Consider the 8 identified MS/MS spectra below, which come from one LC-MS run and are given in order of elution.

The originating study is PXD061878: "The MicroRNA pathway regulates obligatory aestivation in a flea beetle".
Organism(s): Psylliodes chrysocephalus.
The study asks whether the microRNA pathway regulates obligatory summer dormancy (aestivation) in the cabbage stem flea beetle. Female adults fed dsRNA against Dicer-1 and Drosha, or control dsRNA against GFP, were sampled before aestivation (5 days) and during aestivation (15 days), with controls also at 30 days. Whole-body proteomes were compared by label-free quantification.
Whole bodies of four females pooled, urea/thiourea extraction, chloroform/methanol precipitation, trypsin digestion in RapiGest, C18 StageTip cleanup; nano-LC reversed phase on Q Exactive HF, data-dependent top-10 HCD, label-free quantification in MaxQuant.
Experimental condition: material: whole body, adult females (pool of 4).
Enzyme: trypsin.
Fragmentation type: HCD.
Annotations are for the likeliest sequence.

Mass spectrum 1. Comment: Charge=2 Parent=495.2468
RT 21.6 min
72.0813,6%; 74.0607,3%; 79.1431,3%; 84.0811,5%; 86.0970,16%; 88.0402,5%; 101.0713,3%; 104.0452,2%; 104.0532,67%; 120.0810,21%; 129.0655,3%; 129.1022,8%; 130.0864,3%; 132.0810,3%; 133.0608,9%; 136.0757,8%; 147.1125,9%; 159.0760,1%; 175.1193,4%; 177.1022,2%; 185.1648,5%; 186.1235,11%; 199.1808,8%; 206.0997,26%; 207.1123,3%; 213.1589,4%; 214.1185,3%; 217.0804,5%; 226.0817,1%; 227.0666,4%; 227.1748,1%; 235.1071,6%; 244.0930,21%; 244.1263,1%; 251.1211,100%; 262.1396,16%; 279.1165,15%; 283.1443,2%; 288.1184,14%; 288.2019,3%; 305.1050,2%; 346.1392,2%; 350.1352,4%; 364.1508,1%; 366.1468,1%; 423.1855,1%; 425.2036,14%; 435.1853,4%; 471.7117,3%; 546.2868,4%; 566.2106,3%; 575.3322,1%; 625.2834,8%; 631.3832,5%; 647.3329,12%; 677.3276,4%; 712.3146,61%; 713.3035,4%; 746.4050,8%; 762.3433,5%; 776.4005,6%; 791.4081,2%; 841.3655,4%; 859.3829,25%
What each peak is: immonium V at 72.0813, immonium T at 74.0607, immonium L/I at 86.0970, a1 at 88.0402, immonium Q at 101.0713, y1 at 175.1193, b2-H2O at 226.0817, b2-NH3 at 227.0666, b2 at 244.0930, y2 at 288.2019, y4 at 546.2868, y5 at 647.3329, y6 at 746.4050
Possible sequences:
1. DQVTEELR (prob. 90%)
PTMs: none
Intensity explained: 14%
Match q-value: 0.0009
Apparently also in the isolation window: MFSEAYDK (2+, m/z 495.72): y1 at 147.1125, y2 at 262.1396, b2 at 279.1165, b3 at 366.1468, y3 at 425.2036, y5 at 625.2834, y6 at 712.3146, y7 at 859.3829

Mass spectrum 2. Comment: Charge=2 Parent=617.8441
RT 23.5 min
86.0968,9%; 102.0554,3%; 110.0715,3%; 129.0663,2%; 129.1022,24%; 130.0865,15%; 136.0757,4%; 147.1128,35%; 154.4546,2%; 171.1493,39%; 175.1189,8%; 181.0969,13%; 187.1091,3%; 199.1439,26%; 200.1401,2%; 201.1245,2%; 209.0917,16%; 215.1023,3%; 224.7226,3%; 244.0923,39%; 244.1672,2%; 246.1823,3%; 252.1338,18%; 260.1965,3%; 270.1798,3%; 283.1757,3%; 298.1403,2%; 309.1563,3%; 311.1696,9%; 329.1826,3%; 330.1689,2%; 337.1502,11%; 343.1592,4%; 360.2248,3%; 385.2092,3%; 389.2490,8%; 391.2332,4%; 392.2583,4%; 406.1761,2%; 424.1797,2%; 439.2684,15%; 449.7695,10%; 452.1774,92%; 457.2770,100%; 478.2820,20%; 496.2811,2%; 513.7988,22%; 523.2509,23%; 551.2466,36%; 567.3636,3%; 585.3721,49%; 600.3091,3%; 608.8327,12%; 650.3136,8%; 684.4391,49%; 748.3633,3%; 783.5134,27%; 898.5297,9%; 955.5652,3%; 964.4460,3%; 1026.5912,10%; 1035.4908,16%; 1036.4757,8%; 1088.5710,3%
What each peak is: internal AG at 129.0663, y1-H2O at 129.1022, y1-NH3 at 130.0865, y1 at 147.1128, internal VV-CO at 171.1493, a2 at 181.0969, internal DV-CO at 187.1091, internal VV at 199.1439, b2 at 209.0917, internal DV at 215.1023, internal AGD at 244.0923, y2 at 246.1823, a3 at 252.1338, internal KPG at 283.1757, a4 at 309.1563, internal PGGV at 311.1696, b4 at 337.1502, internal AGDV at 343.1592, y4 at 360.2248, y8++ at 392.2583, a5 at 424.1797, y9++ at 449.7695, b5 at 452.1774, y5 at 457.2770, y10++ at 478.2820, y11++ at 513.7988, a6 at 523.2509, b6 at 551.2466, y6 at 585.3721, p-H2O++ at 608.8327, b7 at 650.3136, y7 at 684.4391, y8 at 783.5134, y9 at 898.5297, y10 at 955.5652, y11 at 1026.5912, b12 at 1088.5710
Possible sequences:
1. [Gln->pyro-Glu]-QPAGDVVKPGGVK (prob. 99%)
PTMs: cyclisation to pyroglutamate on the N-terminus
Intensity explained: 86%
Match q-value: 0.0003

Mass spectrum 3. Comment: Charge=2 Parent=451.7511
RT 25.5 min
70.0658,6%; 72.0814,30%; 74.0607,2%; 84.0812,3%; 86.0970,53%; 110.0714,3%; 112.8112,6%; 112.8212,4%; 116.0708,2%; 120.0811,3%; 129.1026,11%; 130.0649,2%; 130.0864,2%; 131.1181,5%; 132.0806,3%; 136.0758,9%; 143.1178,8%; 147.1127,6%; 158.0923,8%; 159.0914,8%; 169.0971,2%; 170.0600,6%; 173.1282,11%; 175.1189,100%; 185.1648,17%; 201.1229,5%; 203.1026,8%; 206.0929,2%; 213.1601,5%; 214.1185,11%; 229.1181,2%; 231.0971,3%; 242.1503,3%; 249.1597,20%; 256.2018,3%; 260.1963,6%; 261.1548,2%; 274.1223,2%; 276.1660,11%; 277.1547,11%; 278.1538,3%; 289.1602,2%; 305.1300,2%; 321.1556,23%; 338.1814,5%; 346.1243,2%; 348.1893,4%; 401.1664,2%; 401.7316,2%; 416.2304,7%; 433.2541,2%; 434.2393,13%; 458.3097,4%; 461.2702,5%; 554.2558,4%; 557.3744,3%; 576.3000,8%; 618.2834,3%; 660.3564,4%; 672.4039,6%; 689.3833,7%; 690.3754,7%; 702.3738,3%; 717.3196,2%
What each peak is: immonium V at 72.0814, immonium K-NH3 at 84.0812, immonium L/I at 86.0970, y1-H2O at 129.1026, y1-NH3 at 130.0864, y1 at 147.1127, b3 at 214.1185, y2 at 261.1548, y3 at 348.1893, y4 at 461.2702, y5 at 576.3000, y6 at 689.3833
Possible sequences:
1. GGVLDISNK (prob. 90%)
PTMs: none
Intensity explained: 27%
Apparently also in the isolation window: TEDVGLIR (2+, m/z 451.75): y1 at 175.1189, b2 at 231.0971, b3 at 346.1243, y4 at 458.3097, y5 at 557.3744, y6 at 672.4039

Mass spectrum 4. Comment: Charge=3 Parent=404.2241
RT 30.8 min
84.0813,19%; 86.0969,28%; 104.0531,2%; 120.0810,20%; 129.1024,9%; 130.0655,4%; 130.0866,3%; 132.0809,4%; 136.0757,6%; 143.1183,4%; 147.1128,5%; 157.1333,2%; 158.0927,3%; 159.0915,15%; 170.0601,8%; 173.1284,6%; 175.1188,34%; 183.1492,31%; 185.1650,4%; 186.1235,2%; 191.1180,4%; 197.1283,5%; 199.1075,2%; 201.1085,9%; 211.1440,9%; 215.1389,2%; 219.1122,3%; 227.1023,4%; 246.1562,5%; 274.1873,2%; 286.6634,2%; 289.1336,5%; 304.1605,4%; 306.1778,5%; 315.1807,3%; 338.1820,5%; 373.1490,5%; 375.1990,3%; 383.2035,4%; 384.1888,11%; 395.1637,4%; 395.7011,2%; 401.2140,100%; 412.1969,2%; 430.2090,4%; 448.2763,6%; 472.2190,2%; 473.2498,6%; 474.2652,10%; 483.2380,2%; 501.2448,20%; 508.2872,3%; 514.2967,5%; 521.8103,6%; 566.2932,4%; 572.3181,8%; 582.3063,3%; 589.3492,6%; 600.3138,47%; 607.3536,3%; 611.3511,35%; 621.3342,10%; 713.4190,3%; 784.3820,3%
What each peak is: immonium K-NH3 at 84.0813, immonium L/I at 86.0969, b2++ at 158.0927, immonium W at 159.0915, y1 at 175.1188, internal PI-CO at 183.1492, internal VP at 197.1283, internal PE-CO at 199.1075, y3++ at 201.1085, internal PI at 211.1440, internal PE at 227.1023, y2 at 304.1605, y5++ at 306.1778, b2 at 315.1807, internal WDA at 373.1490, y3-H2O at 383.2035, y3-NH3 at 384.1888, y3 at 401.2140, b3-H2O at 412.1969, b3 at 430.2090, internal WDAV at 472.2190, a4 at 473.2498, b4-H2O at 483.2380, b4 at 501.2448, y4 at 514.2967, a5 at 572.3181, b5-H2O at 582.3063, b5 at 600.3138, y5 at 611.3511
Possible sequences:
1. KWDAVPIPER (prob. 99%)
PTMs: none
Intensity explained: 71%
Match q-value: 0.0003

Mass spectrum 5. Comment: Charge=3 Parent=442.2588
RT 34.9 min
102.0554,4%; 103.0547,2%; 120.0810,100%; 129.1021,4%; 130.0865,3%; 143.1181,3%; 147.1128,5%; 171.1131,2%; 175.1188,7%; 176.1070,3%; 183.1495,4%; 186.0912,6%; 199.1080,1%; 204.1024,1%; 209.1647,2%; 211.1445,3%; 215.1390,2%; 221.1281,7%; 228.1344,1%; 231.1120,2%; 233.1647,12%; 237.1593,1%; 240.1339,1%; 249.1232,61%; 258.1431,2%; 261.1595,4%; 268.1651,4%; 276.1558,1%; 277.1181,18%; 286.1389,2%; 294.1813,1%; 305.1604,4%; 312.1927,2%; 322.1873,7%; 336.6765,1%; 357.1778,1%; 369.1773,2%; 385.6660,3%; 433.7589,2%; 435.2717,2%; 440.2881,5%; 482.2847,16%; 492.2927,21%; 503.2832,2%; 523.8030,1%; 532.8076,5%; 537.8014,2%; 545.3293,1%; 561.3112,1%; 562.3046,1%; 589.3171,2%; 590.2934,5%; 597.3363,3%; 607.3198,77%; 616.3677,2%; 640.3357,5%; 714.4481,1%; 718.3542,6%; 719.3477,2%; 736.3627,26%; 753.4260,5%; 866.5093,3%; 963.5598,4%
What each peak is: immonium E at 102.0554, immonium F at 120.0810, y1-H2O at 129.1021, y1-NH3 at 130.0865, y1 at 147.1128, a2 at 233.1647, y2-H2O at 258.1431, b2 at 261.1595, y2 at 276.1558, internal TPL-H2O at 294.1813, internal TPL at 312.1927, internal QVE at 357.1778, y7++ at 433.7589, y8++ at 482.2847, internal LLHQ at 492.2927, y4 at 503.2832, y9-H2O++ at 523.8030, y9++ at 532.8076, y10-H2O++ at 597.3363, y5 at 640.3357, y6 at 753.4260, y7 at 866.5093, y8 at 963.5598
Possible sequences:
1. IFTPLLHQVEK (prob. 99%)
PTMs: none
Intensity explained: 42%
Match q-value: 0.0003

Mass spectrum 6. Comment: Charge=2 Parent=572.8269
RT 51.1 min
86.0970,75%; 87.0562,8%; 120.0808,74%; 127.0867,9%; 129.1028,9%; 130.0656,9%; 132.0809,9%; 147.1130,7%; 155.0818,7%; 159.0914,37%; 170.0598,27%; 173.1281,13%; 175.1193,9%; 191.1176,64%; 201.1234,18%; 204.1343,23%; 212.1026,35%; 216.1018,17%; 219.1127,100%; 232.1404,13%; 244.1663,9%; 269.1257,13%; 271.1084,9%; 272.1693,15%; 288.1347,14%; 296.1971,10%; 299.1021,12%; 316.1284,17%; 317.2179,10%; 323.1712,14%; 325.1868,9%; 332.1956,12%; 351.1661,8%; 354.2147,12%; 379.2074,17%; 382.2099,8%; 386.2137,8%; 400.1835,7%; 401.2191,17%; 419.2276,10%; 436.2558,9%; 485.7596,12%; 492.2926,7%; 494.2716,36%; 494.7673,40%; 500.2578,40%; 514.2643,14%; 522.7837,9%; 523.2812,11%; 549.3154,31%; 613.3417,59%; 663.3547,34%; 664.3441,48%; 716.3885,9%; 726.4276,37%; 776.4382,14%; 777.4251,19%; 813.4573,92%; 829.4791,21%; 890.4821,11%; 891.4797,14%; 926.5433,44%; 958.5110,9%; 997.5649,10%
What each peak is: immonium L/I at 86.0970, immonium N at 87.0562, immonium F at 120.0808, internal LS-CO at 173.1281, y1 at 175.1193, a2 at 191.1176, internal LS at 201.1234, internal NP at 212.1026, b2 at 219.1127, y2 at 272.1693, b3 at 332.1956, y3 at 386.2137, b4-H2O at 401.2191, b4 at 419.2276, y4 at 500.2578, y5 at 613.3417, y6 at 726.4276, y7 at 813.4573, y8 at 926.5433, y9 at 997.5649
Possible sequences:
1. FALSLLNNPR (prob. 99%)
PTMs: none
Intensity explained: 52%
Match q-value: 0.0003

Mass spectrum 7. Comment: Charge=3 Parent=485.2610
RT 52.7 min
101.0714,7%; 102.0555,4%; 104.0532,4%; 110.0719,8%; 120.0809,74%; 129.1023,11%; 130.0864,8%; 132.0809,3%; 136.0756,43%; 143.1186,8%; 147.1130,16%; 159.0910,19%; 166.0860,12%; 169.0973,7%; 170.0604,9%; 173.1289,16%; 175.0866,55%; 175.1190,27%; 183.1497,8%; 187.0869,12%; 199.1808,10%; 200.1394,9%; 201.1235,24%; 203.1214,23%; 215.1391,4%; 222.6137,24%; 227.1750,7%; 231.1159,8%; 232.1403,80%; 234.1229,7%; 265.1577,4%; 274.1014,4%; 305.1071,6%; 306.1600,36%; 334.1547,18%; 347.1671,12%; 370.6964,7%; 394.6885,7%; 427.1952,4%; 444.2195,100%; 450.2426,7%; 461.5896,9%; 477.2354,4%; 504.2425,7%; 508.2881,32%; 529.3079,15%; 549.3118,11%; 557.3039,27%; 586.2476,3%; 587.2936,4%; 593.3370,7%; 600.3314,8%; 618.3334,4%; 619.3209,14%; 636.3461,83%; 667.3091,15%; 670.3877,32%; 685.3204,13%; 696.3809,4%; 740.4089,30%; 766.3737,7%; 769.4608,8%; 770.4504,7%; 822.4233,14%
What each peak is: immonium Y at 136.0756, a2 at 173.1289, y1 at 175.1190, b2 at 201.1235, y4++ at 222.6137, y2 at 232.1403, y3 at 347.1671, y4-NH3 at 427.1952, y4 at 444.2195, b5-H2O at 504.2425, y5 at 557.3039, b6-H2O at 667.3091, y6 at 670.3877, b6 at 685.3204, b7-H2O at 766.3737, y7 at 769.4608
Possible sequences:
1. VTGTYYVLLPDGR (prob. 99%)
PTMs: none
Intensity explained: 40%
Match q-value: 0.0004

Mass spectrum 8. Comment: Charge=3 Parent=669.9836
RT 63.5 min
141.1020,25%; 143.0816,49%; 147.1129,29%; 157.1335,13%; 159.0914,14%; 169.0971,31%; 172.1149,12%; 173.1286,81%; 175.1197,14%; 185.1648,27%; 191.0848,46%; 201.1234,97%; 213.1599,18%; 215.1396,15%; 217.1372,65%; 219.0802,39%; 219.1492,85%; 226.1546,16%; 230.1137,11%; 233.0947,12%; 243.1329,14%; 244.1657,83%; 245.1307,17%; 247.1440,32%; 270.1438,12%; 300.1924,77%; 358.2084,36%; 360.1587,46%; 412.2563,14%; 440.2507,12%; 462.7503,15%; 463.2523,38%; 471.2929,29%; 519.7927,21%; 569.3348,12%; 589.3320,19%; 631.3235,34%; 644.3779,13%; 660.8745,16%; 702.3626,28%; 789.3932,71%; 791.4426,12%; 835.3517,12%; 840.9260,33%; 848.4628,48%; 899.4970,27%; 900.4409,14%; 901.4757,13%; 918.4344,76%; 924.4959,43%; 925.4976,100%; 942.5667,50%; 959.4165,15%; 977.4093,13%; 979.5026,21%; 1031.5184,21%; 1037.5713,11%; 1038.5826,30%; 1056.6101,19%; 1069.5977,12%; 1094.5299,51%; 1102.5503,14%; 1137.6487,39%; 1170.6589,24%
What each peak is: y1 at 147.1129, a2 at 191.0848, b2 at 219.0802, y2-H2O at 226.1546, y2 at 244.1657, y3 at 358.2084, y4 at 471.2929, y5 at 631.3235, y6 at 702.3626, y7 at 789.3932, b8 at 835.3517, y8 at 918.4344, b10-H2O at 959.4165, y9 at 1031.5184, y10 at 1102.5503
Possible sequences:
1. SMASETIDAAIESAC[Carbamidomethyl]LNPK (prob. 99%)
PTMs: carbamidomethylation on C15
Intensity explained: 27%
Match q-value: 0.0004